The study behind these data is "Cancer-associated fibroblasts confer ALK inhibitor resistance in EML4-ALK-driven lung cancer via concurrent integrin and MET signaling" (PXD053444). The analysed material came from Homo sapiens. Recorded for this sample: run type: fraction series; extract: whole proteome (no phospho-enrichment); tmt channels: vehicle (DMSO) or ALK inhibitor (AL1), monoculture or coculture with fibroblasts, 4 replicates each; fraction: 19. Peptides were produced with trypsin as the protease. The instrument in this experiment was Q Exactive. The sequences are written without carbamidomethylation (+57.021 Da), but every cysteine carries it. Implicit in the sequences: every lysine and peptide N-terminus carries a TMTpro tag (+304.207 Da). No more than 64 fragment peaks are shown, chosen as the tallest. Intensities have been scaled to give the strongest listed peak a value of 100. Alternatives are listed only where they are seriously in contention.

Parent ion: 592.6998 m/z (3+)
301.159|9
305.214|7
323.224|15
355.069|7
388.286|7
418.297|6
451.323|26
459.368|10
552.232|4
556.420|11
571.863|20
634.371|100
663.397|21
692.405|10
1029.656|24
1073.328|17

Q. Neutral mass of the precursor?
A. 1775.078 Da [(m/z − 1.00728) × 3].

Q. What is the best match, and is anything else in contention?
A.
1) LTDIRPIPDK 99%

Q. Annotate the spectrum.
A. 634.371 b3; 451.323 y1; 663.397 y3; 571.863 y7^2; 305.214 cleaved tag; 418.297 b1

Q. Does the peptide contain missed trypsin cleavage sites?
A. Missed sites: 0.

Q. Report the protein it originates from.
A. Syndetin (VPS50, Q96JG6), residues 891 to 900.

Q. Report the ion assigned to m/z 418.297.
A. The ion b1 gives the peak at m/z 418.297; it corresponds to the first residue (L), charge 1+.